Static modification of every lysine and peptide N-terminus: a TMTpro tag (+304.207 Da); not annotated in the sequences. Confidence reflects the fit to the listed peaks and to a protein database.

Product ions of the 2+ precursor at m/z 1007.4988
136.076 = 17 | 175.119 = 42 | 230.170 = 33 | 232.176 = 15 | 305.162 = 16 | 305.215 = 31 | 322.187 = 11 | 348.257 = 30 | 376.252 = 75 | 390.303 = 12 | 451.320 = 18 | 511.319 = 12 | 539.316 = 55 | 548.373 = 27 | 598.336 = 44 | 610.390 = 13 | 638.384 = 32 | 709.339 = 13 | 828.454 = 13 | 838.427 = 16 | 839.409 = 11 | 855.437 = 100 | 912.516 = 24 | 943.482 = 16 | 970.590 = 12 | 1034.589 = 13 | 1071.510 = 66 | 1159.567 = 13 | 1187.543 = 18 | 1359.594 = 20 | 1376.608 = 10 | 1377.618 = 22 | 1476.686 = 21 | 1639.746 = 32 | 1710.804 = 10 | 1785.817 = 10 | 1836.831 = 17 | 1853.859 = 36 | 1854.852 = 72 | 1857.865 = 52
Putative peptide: AYVW[Trp->Kynurenin]DTDQEYLFR - fairly high, 90%
Monoisotopic mass: 2012.9804 Da; Intensity explained: 56%; Cleavages seen: 9 of 12; Protein: Collectrin (Cltrn, Q9ESG4)
Peak identities: 136.076: Imm-Y, 175.119: y1, 305.162: y2-17, 305.215: cleaved tag, 322.187: y2, 348.257: a1, 376.252: b1, 511.319: a2, 539.316: b2, 598.336: y4, 610.390: a3, 638.384: b3, 828.454: b4, 855.437: y6, 943.482: b5, 1071.510: y8, 1159.567: b7, 1359.594: y10-17, 1376.608: y10

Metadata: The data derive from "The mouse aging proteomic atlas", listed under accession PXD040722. Taxon: Mus musculus. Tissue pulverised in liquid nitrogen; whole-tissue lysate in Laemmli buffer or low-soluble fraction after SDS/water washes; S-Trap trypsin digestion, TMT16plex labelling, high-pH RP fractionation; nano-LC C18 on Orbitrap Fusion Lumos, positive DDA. Sample details: strain: C57BL/6J; genotype: wild type; mixed in run: ages 6, 15, 24 and 30 months. Enzymatic digestion was performed using trypsin. Mass spectrometer: Orbitrap Fusion Lumos.